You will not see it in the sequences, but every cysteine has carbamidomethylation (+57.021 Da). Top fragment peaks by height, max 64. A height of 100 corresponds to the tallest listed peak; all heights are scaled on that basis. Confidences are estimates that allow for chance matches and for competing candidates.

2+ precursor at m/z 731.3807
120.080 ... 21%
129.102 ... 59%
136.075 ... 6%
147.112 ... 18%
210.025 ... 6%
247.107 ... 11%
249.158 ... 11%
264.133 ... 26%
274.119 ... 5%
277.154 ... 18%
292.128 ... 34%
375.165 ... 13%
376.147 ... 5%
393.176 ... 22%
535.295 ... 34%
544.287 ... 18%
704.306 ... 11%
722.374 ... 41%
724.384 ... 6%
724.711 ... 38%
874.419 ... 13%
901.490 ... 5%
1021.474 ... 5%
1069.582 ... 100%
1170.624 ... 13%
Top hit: QYTPAELAQIAEK (0.90)
Modified residues: none
Formula: C65H104N16O22
Monoisotopic mass: 1460.7511 Da
Mass error: -2.9 ppm
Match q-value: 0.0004
Source protein: Oxidoreductase with FAD/NAD(P)-binding domain (yhiN, Q88D74)
Taxon: Pseudomonas putida
Precursor neutral mass: 1460.747 Da
Residues the ladder does not order: Q1-Y2, P4-A5, E6-A8, Q9-E12
Identified fragments: 129.102 y1-H2O; 136.075 imm Y; 147.112 y1; 264.133 a2; 274.119 b2-H2O; 292.128 b2; 375.165 b3-H2O; 376.147 b3-NH3; 393.176 b3; 535.295 y10++; 722.374 parent-H2O++; 874.419 b8; 901.490 y8; 1069.582 y10; 1170.624 y11

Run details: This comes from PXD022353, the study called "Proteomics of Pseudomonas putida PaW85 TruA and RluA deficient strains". Source species: Pseudomonas putida KT2440. Conditions of this sample: strain: PaW85 (KT2440 isogenic); material: whole cells; genotype: wild type; medium: M9 glucose + casamino acids; time: mid-log phase. enzyme=trypsin. Data were collected on LTQ Orbitrap XL.